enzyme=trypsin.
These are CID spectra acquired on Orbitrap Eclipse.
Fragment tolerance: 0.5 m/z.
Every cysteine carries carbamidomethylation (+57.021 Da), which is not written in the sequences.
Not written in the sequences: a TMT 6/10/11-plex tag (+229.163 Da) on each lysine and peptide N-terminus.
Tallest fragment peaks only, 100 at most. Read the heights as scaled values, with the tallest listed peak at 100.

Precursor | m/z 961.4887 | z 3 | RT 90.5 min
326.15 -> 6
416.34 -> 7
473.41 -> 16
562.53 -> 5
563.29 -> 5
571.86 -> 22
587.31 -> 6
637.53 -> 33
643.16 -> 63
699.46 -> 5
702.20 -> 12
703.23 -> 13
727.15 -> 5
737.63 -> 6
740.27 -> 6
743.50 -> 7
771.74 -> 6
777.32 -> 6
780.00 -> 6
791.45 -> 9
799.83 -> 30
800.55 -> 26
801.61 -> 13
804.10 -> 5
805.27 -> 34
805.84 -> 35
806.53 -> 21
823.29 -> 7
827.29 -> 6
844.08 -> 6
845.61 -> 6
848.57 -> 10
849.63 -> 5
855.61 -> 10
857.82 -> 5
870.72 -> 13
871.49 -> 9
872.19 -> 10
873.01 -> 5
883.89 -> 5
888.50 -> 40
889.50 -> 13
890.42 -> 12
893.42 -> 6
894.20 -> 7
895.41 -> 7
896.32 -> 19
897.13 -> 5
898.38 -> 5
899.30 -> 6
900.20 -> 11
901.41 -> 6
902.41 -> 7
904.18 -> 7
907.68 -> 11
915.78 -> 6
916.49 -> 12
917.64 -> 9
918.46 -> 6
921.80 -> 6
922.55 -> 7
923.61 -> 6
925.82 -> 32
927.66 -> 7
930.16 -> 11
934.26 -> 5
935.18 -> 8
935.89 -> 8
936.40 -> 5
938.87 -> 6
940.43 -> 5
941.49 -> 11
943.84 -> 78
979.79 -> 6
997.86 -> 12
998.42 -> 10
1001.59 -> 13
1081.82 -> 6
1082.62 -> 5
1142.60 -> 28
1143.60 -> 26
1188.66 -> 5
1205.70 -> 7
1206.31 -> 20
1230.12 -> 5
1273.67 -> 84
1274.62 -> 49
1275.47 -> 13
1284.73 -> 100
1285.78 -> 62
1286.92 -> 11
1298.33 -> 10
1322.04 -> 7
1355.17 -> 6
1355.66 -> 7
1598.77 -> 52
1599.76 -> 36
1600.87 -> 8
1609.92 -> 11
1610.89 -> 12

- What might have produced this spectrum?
  WPTGNDLEMPDIPWLSVDEGILR 0.99

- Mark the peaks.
  y5 587.31, y8 888.50, y9 1001.59, y11 1284.73, y11^2 643.16, y12^2 699.46, y14 1609.92, y14^2 805.84, b1 416.34, b8 1142.60, b8^2 571.86, b9 1273.67, b9^2 637.53, b11^2 743.50, b12 1598.77, b12^2 799.83, b13^2 848.57, b14^2 941.49, b15^2 997.86, b21^2 1298.33, y8+i 889.50, b9+i 1274.62, y11+i 1285.78, b12+i 1599.76, y14+i 1610.89

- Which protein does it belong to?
  Friend virus susceptibility 1 (Q3UT63), residues 338 to 360; the same sequence is also encoded elsewhere (other genes: 1).

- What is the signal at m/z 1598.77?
  The peak at m/z 1598.77 belongs to b12, i.e. the first 12 residues (WPTGNDLEMPDI), charge 1+.

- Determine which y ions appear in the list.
  y5, y8, y9, y11, y12 and y14.